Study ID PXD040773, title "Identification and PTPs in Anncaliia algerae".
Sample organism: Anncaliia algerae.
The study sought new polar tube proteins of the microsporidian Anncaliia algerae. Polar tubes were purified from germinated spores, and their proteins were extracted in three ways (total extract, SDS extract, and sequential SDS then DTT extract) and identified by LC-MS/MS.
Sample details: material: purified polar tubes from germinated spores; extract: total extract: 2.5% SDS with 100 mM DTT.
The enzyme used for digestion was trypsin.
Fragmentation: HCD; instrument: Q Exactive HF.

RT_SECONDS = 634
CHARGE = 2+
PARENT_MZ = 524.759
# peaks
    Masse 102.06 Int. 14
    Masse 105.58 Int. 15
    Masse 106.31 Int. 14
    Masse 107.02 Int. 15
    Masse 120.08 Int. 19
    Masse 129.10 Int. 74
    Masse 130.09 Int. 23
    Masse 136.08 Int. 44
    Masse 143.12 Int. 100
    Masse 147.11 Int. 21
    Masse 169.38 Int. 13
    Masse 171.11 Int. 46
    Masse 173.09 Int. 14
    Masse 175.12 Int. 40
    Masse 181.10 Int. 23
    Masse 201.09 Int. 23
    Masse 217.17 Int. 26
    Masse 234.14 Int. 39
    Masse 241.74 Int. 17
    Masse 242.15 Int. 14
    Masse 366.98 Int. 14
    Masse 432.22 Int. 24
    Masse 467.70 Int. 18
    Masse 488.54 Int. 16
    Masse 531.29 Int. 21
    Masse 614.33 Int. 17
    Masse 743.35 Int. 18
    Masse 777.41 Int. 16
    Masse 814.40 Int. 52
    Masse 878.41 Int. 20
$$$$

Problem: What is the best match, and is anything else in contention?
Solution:
- AVAEM(ox)VAADR, 99%

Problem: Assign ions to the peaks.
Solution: immonium E = 102.06, a2 = 143.12, b2 = 171.11, y1 = 175.12, b3 = 242.15, y4 = 432.22, y5 = 531.29, y6-CH4SO = 614.33, y8-CH4SO = 814.40, y8 = 878.41

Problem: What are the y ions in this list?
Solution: y1, y4, y5 and y8.

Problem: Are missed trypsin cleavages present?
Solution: No missed sites.

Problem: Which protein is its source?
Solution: Bromo domain-containing protein (H312_02738, A0A059EYC7), residues 95 to 104.